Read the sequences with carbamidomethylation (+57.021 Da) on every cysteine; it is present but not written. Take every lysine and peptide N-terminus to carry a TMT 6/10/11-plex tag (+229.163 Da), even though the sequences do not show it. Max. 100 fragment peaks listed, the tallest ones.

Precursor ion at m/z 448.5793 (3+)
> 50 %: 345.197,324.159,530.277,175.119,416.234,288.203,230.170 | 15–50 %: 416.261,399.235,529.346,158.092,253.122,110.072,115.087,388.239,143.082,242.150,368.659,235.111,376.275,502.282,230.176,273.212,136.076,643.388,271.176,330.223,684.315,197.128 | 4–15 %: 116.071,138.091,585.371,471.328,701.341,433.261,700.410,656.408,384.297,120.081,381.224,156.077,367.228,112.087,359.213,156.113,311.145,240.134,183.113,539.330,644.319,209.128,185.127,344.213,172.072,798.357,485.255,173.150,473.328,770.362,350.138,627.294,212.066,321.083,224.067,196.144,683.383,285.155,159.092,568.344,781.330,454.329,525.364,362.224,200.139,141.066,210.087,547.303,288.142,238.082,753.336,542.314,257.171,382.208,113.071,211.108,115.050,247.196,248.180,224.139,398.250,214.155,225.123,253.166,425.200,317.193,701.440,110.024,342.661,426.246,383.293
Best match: DANNGNLQLR
How sure: 99%
PTMs: only the fixed ones; Mass error: +0.3 ppm; Share of listed intensity explained: 50%; Bonds covered: 9 of 9; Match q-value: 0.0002; Species: Homo sapiens; Measured neutral mass: 1342.716 Da; Order not fixed by the main ion series: none
Fragment annotation: 112.087: Imm-R-17, 158.092: y1-17, 172.072: NG internal, 175.119: y1, 214.155: LQ-28 internal, 230.170: cleaved tag, 242.150: LQ internal, 271.176: y2-17, 285.155: GNL internal, 288.203: y2, 345.197: b1, 388.239: a2, 398.250: y3-18, 399.235: y3-17, 416.234: b2, 416.261: y3, 502.282: a3, 529.346: y4, 530.277: b3, 627.294: b4-17, 643.388: y5, 644.319: b4, 683.383: y6-17, 684.315: b5-17, 700.410: y6, 701.341: b5, 798.357: b6-17

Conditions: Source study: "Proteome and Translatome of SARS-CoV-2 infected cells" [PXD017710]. Biological source: Homo sapiens. Protease used: trypsin. Fragmentation was carried out by HCD, with Q Exactive HF as the instrument.